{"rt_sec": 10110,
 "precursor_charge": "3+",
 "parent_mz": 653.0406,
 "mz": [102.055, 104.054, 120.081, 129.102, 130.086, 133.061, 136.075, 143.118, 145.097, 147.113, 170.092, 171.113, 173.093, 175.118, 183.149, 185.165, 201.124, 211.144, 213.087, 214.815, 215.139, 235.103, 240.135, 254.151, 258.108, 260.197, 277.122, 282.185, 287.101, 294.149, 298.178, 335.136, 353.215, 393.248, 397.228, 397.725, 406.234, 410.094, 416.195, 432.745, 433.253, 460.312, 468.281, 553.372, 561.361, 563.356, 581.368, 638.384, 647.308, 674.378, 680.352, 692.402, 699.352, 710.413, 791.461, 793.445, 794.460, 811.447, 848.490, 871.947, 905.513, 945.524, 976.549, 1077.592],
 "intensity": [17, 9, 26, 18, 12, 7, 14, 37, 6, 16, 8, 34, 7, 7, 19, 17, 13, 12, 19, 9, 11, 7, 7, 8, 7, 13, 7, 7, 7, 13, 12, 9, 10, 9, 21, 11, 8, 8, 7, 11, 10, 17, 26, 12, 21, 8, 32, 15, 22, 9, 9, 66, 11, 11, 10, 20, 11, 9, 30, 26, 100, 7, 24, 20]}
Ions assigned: y_1 +K = 147.11, y_2 +I = 260.20, y_4 +SL = 460.31, y_5 +T = 561.36, y_6 +M = 692.40, y_7 +V = 791.46, y_8 +G = 848.49, y_9 +G = 905.51, y_10 +A = 976.55, y_11 +T = 1077.59, b_2 +VA = 171.11, b_5 +PLS = 468.28, b_6 +L = 581.37, b_7 +G = 638.38, y_1-H2O = 129.10, y_1-NH3 = 130.09, b_6-H2O = 563.36, a_2 = 143.12, a_6 = 553.37, internal-TA-CO = 145.10, internal-TA = 173.09, internal-PL-CO = 183.15, internal-LS = 201.12, internal-PL = 211.14, internal-PLS = 298.18, E immonium = 102.06, M immonium = 104.05
Match: VAPLSLGIETAGGVMTSLIK, confident, 99%
PTMs: none | Molecular formula: C87H153N21O27S | Monoisotopic mass: 1956.0965 Da | Mass error: +1.7 ppm | Protein: Heat shock protein 70 (DPMN_076441, A0A9D3YM93) | Position in protein: 396-415 | Precursor neutral mass: 1956.100 Da | Specificity: one end was not made by the enzyme | Order not fixed by the main ion series: V1-A2, P3-S5, I8-E9, S17-L18

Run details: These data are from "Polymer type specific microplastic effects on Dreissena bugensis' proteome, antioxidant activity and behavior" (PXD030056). The material is from Dreissena rostriformis bugensis. The protein sample was treated with trypsin for digestion. The instrument in this experiment was Q Exactive HF-X.